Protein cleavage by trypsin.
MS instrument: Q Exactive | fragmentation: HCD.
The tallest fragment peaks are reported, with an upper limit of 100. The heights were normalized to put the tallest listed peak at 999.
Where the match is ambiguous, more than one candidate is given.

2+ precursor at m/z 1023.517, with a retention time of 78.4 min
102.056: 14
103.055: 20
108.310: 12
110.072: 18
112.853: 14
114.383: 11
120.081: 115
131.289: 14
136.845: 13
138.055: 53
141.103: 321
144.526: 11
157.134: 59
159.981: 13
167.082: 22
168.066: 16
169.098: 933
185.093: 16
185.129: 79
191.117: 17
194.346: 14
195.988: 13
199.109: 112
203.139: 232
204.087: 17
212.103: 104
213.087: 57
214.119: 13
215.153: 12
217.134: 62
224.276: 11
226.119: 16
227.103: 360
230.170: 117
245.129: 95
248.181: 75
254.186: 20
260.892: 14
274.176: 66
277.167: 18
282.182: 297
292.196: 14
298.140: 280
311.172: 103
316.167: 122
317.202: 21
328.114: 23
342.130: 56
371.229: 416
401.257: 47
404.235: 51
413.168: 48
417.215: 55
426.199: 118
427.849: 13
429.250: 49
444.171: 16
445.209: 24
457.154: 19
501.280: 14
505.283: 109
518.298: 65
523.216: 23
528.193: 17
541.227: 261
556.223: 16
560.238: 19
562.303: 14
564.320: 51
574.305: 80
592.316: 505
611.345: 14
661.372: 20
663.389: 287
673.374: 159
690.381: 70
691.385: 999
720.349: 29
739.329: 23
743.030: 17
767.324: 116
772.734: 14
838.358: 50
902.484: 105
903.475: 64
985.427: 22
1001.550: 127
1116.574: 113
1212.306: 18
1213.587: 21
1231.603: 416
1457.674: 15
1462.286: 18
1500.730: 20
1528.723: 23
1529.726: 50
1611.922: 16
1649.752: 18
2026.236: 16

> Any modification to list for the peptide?
Yes. Modification list: a TMT 6/10/11-plex tag on the N-terminus.

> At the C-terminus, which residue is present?
Alanine, symbol A.

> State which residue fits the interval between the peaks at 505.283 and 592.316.
A gap of 87.033 fits serine (S), residue mass 87.032.

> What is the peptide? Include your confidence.
[TMT6plex]-SSTSVPNVDDPEAFPALA
Confidence: 99%

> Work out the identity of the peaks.
102.056: immonium E; 120.081: immonium F; 141.103: PA-CO internal; 169.098: PA internal; 185.093: DP-CO internal; 185.129: y_2-H2O+; 199.109: PE-CO internal; 203.139: y_2+; 212.103: PN internal; 213.087: DP internal; 214.119: NV internal; 217.134: FP-CO internal; 227.103: PE internal; 230.170: intact tag; 245.129: FP internal; 274.176: y_3+; 282.182: PAL internal; 298.140: PEA internal; 311.172: VPN internal; 316.167: AFP internal; 317.202: b_1+; 328.114: DDP internal; 342.130: DPE internal; 371.229: y_4+; 404.235: b_2+; 413.168: DPEA internal; 426.199: PNVD internal; 429.250: FPAL internal; 444.171: NVDD internal; 445.209: PEAF internal; 457.154: DDPE internal; 505.283: b_3+; 518.298: y_5+; 541.227: PNVDD internal; 564.320: a_4+; 574.305: b_4-H2O+; 592.316: b_4+; 663.389: a_5+; 673.374: b_5-H2O+; 691.385: b_5+; 902.484: b_7+; 1001.550: b_8+; 1116.574: b_9+; 1213.587: b_10-H2O+; 1231.603: b_10+; 1528.723: b_13+

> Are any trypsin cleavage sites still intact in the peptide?
No, none.

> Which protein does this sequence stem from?
SERPINE1 mRNA binding protein 1a (SERBP1, A0A669B3P5), residues 389 to 406.